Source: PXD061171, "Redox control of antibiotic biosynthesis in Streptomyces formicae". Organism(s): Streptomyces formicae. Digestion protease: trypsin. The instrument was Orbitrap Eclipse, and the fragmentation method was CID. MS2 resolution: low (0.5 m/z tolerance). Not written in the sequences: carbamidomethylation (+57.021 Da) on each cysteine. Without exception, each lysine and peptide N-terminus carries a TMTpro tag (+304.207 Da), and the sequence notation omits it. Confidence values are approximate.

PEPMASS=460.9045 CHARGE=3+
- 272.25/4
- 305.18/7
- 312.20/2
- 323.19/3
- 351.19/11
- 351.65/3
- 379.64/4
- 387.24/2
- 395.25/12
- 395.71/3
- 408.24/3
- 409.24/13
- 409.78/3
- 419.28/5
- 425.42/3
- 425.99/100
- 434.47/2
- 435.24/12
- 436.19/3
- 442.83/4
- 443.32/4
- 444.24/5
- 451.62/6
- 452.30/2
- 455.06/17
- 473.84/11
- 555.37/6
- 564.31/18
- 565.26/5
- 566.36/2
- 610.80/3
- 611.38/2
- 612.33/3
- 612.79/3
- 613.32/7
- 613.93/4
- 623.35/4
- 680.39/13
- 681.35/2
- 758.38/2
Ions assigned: y2 272.25, y5^2 351.19, y7^2 408.24, b5^2 409.24, b1 419.28, y3 435.24, y3 iso1 436.19, p-H2O^3 455.06, b6^2 473.84, b7^2 555.37, y4 564.31, y4 iso1 565.26, b3 623.35, b4 680.39, b4 iso1 681.35, y6 758.38
ID: NFGGHEYPR, 0.99
Modified residues: only the fixed ones | Formula: C56[13C]7H90N16[15N]2O17 | Precursor error: +0.7 ppm | Bond coverage: 7 of 8 | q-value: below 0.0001 | Stretches of unproven order: P8-R9